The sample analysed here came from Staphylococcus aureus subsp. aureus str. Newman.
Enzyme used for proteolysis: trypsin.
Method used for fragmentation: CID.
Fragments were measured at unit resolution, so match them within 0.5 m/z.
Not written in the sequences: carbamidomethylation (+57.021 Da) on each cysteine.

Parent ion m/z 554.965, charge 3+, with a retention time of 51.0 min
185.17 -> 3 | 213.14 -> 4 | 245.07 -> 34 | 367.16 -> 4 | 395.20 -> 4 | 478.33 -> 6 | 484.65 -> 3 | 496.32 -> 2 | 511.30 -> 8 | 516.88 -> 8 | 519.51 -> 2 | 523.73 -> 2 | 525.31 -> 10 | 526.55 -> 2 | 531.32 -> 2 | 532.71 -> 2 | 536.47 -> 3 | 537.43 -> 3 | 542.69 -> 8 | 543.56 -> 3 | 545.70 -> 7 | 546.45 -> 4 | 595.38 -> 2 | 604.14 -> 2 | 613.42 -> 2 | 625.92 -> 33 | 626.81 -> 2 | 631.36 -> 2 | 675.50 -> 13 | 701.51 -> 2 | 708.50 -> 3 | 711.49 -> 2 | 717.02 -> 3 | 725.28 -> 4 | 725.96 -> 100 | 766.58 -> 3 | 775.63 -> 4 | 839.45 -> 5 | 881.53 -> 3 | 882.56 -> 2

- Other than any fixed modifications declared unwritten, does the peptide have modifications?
  None to report.

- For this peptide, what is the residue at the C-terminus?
  Arginine, symbol R.

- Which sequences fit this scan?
  LVTVFAGQDKEATQR, 99%

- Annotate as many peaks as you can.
  a2 (185.17), b2 (213.14), b4-H2O (395.20), y9^2 (516.88), y11^2 (625.92), b6 (631.36), y12^2 (675.50), y13^2 (725.96), y14^2 (775.63)